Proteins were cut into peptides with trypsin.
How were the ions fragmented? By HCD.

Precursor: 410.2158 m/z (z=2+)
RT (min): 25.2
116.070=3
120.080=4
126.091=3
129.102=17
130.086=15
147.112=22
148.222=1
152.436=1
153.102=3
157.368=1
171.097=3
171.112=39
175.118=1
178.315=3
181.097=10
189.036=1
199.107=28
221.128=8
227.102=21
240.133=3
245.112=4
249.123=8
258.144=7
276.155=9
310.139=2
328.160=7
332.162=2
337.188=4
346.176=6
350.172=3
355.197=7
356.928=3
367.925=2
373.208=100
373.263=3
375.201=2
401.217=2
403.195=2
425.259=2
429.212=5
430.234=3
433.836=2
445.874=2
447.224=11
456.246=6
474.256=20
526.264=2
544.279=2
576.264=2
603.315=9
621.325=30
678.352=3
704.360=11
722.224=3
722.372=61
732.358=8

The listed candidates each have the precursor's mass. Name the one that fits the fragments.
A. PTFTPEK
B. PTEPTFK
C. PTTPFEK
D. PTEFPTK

Choose A, PTFTPEK.

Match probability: 99%
Fragment matches: immonium F 120.080, y1-H2O 129.102, y1-NH3 130.086, y1 147.112, a2 171.112, b2-H2O 181.097, b2 199.107, internal TF-CO 221.128, internal PE 227.102, internal TF 249.123, y2-H2O 258.144, y2 276.155, internal TFT-H2O 332.162, b3 346.176, internal TFT 350.172, y3-H2O 355.197, y3 373.208, b4-H2O 429.212, b4 447.224, y4-H2O 456.246, y4 474.256, b5-H2O 526.264, b5 544.279, y5-H2O 603.315, y5 621.325, y6-H2O 704.360, y6 722.372